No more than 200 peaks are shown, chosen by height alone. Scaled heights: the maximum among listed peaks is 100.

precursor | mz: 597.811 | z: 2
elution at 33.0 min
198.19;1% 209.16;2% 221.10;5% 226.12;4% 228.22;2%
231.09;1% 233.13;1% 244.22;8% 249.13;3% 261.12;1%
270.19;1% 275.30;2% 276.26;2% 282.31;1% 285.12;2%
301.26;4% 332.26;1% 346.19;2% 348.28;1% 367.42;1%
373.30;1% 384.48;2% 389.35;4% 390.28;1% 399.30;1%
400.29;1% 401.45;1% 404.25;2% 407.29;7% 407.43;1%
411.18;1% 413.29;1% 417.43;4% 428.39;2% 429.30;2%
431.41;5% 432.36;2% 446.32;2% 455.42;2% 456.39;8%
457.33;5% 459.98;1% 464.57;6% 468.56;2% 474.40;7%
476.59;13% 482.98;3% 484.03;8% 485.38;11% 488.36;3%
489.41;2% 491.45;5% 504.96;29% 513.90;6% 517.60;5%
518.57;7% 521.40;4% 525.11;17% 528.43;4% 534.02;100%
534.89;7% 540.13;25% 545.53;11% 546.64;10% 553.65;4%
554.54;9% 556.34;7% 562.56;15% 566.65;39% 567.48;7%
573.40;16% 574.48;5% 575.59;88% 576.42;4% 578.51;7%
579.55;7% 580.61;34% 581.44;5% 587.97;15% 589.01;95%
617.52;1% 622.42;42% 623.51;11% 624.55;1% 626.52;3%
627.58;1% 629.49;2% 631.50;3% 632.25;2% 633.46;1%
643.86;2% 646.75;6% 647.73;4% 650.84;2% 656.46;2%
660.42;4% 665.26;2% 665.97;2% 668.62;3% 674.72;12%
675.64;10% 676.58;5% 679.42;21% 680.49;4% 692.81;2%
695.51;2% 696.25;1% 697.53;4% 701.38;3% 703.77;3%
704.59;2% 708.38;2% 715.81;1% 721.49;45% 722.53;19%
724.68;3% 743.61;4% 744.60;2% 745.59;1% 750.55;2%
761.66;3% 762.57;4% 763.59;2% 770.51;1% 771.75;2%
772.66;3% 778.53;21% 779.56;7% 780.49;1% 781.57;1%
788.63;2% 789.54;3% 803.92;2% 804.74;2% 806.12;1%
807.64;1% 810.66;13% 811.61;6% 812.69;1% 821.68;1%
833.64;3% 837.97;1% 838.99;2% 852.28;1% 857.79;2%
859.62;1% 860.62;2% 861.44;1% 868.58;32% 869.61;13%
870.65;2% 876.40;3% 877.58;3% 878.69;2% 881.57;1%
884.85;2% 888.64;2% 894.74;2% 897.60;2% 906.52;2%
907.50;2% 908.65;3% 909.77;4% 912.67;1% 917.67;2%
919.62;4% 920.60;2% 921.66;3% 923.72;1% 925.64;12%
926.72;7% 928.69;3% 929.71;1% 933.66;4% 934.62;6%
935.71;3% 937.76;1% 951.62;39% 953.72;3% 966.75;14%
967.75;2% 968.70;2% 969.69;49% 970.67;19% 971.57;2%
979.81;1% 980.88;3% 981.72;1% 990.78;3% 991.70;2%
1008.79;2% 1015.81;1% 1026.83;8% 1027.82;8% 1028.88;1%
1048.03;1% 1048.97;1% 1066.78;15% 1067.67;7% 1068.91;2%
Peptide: (cam)-APTFVTNYPK
Est. probability: 65%
Close rivals: anything else (35%)
Observed mass: 1193.607 Da
Marked peaks:
y2 244.22
y3-H2O 389.35
y3 407.29
b4-H2O 456.39
b4 474.40
y8 2+ 485.38
y4 521.40
y9 2+ 534.02
b5 573.40
b5 13C 574.48
prec-H2O 2+ 589.01
y5 622.42
y5 13C 623.51
y6 721.49
y6 13C 722.53
y7 868.58
y7 13C 869.61
b8-NH3 934.62
b8-NH3 13C 935.71
b8 951.62
y8 969.69
y8 13C 970.67
y9 1066.78
y9 13C 1067.67

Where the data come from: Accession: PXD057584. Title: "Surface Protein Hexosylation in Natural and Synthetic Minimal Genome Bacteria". Species listed for the study: Mycoplasmoides genitalium G37 and Mycoplasma mycoides subsp. capri str. GM12. Conditions of this sample: strain: JCVI-Syn3A; material: membrane-enriched cell fraction; genotype: synthetic minimal genome; medium: SP4 medium with 3 mg/mL maltose; time: stationary phase; extract: trypsin/Lys-C digest, C18 cleanup. Digest: trypsin. What were the spectra measured on? LTQ Orbitrap Velos Pro. MS2 resolution: low (0.5 m/z tolerance).